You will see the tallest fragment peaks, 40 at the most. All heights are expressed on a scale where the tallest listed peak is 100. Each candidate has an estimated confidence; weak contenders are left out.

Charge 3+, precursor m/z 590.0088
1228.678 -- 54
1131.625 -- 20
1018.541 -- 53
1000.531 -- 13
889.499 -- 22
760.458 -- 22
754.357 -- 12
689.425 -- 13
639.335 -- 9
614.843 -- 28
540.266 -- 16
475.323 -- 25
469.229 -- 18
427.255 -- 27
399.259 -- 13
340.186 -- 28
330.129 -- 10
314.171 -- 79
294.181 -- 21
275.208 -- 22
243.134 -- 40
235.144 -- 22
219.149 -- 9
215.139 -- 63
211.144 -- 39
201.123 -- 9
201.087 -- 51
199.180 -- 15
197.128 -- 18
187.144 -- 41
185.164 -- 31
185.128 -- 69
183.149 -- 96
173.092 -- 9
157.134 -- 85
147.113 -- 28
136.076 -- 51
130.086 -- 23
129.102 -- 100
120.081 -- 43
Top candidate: LAEIIPIEEAVDSLKK - 99%
Precursor error: +0.9 ppm; Intensity explained: 81%; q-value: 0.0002; Protein's organism: Treponema denticola; Observed mass: 1767.005 Da; Order taken from the database: L1-A2, V11-D12, S13-L14
Peak identities:
129.102	y1-H2O+
130.086	y1-NH3+
147.113	y1+
157.134	a2+
173.092	int AE-CO
183.149	int IP-CO
185.128	b2+
201.087	int AE
201.123	int SL
211.144	int IP
215.139	int EI-CO
243.134	int EI
275.208	y2+
314.171	b3+
330.129	int EEA
340.186	int PIE
399.259	a4+
427.255	b4+
469.229	int PIEE
475.323	y4+
540.266	int PIEEA
614.843	y11++
639.335	int PIEEAV
689.425	y6+
760.458	y7+
889.499	y8+
1000.531	y9-H2O+
1018.541	y9+
1131.625	y10+
1228.678	y11+

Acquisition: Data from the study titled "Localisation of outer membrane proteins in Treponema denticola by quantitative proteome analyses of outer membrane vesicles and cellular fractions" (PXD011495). Derived from Treponema denticola ATCC 35405. Label-free proteomics of Treponema denticola outer membrane vesicles and cellular fractions to localise outer membrane proteins and lipoproteins. Whole cell samples are compared with other fractions across replicates. The sample: strain: ATCC 35405. The peptides come from proteins digested with trypsin. The spectra were recorded on Q Exactive.